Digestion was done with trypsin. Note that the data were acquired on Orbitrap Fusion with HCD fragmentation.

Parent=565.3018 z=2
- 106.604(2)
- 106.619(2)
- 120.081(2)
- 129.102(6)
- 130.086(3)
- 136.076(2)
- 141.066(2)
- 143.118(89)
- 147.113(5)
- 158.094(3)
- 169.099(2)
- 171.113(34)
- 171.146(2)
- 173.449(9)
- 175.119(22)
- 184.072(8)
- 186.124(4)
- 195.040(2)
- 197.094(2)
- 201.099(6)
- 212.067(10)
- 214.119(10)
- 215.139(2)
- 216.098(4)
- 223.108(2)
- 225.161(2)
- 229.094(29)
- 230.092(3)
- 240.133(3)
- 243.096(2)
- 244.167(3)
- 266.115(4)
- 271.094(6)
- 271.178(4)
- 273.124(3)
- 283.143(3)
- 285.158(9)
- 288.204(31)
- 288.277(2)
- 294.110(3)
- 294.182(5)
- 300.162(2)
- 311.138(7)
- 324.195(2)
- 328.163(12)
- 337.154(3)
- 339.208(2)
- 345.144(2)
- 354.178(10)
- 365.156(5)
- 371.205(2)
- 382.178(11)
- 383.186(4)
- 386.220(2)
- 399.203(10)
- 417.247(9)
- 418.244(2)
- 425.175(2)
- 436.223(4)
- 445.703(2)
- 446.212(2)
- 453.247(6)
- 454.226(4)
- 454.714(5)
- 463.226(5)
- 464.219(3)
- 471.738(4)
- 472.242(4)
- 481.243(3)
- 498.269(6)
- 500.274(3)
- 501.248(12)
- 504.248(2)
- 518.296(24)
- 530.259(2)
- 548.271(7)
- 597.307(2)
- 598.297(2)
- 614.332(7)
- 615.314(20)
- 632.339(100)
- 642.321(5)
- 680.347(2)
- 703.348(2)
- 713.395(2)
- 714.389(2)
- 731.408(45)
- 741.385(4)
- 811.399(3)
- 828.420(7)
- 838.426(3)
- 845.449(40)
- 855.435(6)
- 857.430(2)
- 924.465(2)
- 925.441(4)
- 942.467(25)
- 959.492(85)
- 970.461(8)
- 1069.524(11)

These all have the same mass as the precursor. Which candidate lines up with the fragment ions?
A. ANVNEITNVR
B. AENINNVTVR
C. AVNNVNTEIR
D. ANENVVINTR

The answer is AVNNVNTEIR, option C. Matched fragment ions of the b and y series: 5 for A, 1 for B, 12 for C and 1 for D.

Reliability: high
Identified fragments: 143.118 = a2, 158.094 = y1-NH3, 171.113 = b2, 175.119 = y1, 186.124 = int(VN-CO), 201.099 = int(NN-CO), 214.119 = int(VN), 216.098 = int(NT), 229.094 = int(NN), 271.178 = y2-NH3, 285.158 = b3, 288.204 = y2, 328.163 = int(VNN), 345.144 = int(NTE), 371.205 = a4, 382.178 = b4-NH3, 399.203 = b4, 417.247 = y3, 471.738 = y8-NH3²⁺, 472.242 = y8-NH3²⁺ iso1, 481.243 = b5-NH3, 498.269 = b5, 518.296 = y4, 614.332 = y5-H2O, 615.314 = y5-NH3, 632.339 = y5, 713.395 = y6-H2O, 714.389 = y6-NH3, 731.408 = y6, 828.420 = y7-NH3, 845.449 = y7, 942.467 = y8-NH3, 959.492 = y8